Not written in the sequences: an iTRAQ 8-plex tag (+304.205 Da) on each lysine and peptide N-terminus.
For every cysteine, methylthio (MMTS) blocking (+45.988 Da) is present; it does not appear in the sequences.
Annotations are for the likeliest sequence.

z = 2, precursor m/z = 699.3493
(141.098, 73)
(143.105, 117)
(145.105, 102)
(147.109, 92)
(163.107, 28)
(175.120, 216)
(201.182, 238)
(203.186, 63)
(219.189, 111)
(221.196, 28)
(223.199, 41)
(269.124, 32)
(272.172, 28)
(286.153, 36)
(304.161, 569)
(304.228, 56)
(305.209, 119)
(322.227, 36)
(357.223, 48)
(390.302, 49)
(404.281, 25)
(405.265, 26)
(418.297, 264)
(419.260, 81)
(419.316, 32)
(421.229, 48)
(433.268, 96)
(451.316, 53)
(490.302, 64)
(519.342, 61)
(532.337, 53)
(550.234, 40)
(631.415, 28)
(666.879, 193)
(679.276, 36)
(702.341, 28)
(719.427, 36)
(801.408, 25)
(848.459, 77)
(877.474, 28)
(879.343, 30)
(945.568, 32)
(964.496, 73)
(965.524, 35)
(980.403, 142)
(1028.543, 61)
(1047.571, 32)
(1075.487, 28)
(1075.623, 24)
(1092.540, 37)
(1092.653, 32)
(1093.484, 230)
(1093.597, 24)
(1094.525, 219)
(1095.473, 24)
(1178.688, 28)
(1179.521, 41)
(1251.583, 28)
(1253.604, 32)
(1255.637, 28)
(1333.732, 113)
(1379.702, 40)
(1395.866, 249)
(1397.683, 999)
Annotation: 175.120 [y1] | 286.153 [y2-18] | 304.161 [y2] | 390.302 [a1] | 418.297 [b1] | 519.342 [b2] | 550.234 [y4] | 679.276 [y5] | 719.427 [b4] | 848.459 [b5] | 879.343 [y7] | 980.403 [y8] | 1094.525 [b7] | 1397.683 [p]
Interpretation: LTAEEMDER, probability 99%
Modifications: only the fixed ones
Calculated mass: 1396.6811 Da
Precursor error: +2.1 ppm
Intensity explained: 47%
Cleavages seen: 6 of 8
Observed mass: 1396.684 Da
Residues the ladder does not order: A3-E4, M6-D7

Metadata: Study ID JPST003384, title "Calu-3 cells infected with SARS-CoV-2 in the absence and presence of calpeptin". The sample comes from Homo sapiens. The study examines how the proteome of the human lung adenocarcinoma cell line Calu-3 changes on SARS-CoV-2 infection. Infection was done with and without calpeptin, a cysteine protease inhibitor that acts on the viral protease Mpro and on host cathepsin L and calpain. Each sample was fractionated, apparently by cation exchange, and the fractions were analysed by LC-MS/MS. Conditions of this sample: strain: Calu-3; material: cells. Protein cleavage by trypsin. The instrument was TripleTOF 5600.